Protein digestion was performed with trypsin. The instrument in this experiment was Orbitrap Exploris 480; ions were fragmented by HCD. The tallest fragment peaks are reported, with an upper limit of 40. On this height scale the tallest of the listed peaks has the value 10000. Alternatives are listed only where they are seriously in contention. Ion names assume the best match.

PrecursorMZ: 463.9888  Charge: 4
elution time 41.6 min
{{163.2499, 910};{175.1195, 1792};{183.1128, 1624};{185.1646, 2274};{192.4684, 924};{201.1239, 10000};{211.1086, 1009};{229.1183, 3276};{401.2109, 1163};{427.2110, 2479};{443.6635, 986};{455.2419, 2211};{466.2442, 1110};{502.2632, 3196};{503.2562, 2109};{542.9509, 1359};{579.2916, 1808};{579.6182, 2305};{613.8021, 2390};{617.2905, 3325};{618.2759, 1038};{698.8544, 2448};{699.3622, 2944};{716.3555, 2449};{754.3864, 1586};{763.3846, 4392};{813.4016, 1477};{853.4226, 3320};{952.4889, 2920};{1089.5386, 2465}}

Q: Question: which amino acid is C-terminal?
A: The residue is arginine (R).

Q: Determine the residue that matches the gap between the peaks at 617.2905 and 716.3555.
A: The difference is 99.0650, which corresponds to valine (V), residue mass 99.0684.

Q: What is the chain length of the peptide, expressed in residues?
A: Number of residues: 16.

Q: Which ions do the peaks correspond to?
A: y1 +R (175.1195); y3 +PE (401.2109); y4 +T (502.2632); y5 +D (617.2905); y6 +V (716.3555); y7 +H (853.4226); y7^2 (427.2110); y8 +V (952.4889); y9 +H (1089.5386); y10^2 +H (613.8021); y12^2 +GL (698.8544); y12^3 (466.2442); y13^2 +E (763.3846); b2 +VE (229.1183); y13-H2O^2 (754.3864); b2-H2O (211.1086); a2 (201.1239); y12^2 13C (699.3622)

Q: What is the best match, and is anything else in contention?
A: {"VEVEGLHHVHVDTPER": "almost certain"}

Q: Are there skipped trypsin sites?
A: None.

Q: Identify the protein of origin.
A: AB hydrolase-1 domain-containing protein (RvY_04026-1, A0A1D1UX56, Ramazzottius varieornatus), residues 274 to 289.